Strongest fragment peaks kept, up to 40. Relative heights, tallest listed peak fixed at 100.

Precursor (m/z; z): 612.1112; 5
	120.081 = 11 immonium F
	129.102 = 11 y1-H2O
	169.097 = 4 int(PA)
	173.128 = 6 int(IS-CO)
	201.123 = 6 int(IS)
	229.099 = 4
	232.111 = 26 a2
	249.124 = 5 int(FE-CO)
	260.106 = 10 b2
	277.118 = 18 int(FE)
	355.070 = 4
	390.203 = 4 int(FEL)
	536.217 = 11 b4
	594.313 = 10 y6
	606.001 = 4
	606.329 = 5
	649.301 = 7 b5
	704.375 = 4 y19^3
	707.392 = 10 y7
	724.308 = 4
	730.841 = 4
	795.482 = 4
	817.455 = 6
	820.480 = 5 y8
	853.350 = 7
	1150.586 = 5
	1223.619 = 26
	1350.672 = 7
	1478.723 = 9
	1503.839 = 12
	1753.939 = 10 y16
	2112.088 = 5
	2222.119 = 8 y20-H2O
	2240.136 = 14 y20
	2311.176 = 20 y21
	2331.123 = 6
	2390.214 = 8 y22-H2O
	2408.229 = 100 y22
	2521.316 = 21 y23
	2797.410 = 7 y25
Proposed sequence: C(+57.02)VFELPAENDKPHDVEIN(+0.98)KIISTTASK (0.65); alternatively C(+57.02)VFELPAEN(+0.98)DKPHDVEINKIISTTASK (0.15)
Same sequence; the site is what is uncertain.
Observed mass: 3055.520 Da

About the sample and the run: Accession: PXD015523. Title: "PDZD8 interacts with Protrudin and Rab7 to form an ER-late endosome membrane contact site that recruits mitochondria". In terms of species, the sample is from Homo sapiens. Conditions of this sample: strain: HCT116; material: cells; treatment: DSP crosslinking; extract: immunoprecipitation, on-bead tryptic digest. Protease for the digest: trypsin. The instrument in this experiment was Q Exactive Plus. The peak lists were processed by MaxQuant, which moves fragments of known charge to their 1+ m/z.